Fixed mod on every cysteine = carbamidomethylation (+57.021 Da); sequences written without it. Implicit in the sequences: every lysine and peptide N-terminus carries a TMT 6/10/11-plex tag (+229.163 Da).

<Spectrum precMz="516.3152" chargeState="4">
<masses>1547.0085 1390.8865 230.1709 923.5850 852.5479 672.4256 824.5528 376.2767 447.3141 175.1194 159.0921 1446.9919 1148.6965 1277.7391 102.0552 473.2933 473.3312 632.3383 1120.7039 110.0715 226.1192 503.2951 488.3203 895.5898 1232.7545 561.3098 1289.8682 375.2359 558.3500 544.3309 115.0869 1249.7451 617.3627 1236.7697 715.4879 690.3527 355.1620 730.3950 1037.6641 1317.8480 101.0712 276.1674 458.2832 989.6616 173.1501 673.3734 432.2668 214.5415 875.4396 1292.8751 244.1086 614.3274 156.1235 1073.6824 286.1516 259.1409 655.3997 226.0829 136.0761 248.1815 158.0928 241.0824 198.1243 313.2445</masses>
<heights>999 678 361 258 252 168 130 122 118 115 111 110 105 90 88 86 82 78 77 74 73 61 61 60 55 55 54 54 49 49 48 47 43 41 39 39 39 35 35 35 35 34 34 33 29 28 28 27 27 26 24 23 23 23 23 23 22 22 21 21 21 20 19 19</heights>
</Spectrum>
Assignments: y1+ (376.2767); y2+ (447.3141); y4+ (672.4256); b3+ (715.4879); b4+ (852.5479); b5+ (923.5850); b7+ (1148.6965); b8+ (1277.7391); y3-NH3+ (558.3500); y4-NH3+ (655.3997); a4+ (824.5528); a5+ (895.5898); a7+ (1120.7039); a8+ (1249.7451); int PQE (355.1620); Imm-Q (101.0712); Imm-E (102.0552); Imm-H (110.0715); intact tag (230.1709)
ID: KGAHAPQELPQAK [high, 99%]
Calculated monoisotopic mass: 2061.2303 Da
Mass error: +0.7 ppm
Source protein: Hypermethylated in cancer 2 protein (HIC2, Q96JB3)
Organism: Homo sapiens
Neutral mass: 2061.232 Da
Residues whose order the peaks leave open: K1-A3, P6-Q7, P10-Q11

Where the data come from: The material is from Homo sapiens. Sample details: strain: iPSC line with NKX2-1 GFP and SFTPC tdTomato reporters; material: iPSC-derived alveolar epithelial type 2 cells; genotype: doxycycline-inducible KRAS G12D in AAVS1; extract: whole proteome; tmt mix: doxycycline vs vehicle. The digest was prepared with trypsin. Acquisition was done on Q Exactive HF-X. Where isotope peaks gave a fragment's charge, it was converted to its singly charged m/z.